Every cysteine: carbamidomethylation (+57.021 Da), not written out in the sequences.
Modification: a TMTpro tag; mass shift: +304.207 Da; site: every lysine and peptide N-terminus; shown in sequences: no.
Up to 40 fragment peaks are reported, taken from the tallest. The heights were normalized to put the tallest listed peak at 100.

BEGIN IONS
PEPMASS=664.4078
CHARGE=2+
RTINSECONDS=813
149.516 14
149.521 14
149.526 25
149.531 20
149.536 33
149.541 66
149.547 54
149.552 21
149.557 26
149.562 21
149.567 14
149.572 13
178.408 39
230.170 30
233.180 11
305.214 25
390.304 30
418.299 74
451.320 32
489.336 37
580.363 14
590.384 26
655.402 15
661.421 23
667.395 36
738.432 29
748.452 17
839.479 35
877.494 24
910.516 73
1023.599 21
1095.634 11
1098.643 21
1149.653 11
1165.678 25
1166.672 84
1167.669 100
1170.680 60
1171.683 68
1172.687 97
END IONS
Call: LATASEK [possible, 50%] / IATASEK [possible, 50%]
I/L variants: identical fragment masses.
Neutral mass: 1326.801 Da
Assignments (best match): whole tag (305.21); a1 (390.30); b1 (418.30); y1 (451.32); b2 (489.34); y2 (580.36); b3 (590.38); prec-H2O^2 (655.40); b4 (661.42); y3 (667.40); y4 (738.43); b5 (748.45); y5 (839.48); b6 (877.49); y6 (910.52)

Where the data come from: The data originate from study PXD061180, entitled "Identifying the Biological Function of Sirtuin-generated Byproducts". Sample source (organism): Homo sapiens. Sample conditions: strain: HCT116; material: cell lysate; extract: soluble fraction after 48-58 °C heat gradient; multiplexed treatments: water control, O-acetyl-ADP-ribose, ADP-ribose, nicotinamide, NAD, AMP (1 mM each). The protease here was trypsin. The instrument was Orbitrap Fusion Lumos, and the fragmentation method was HCD.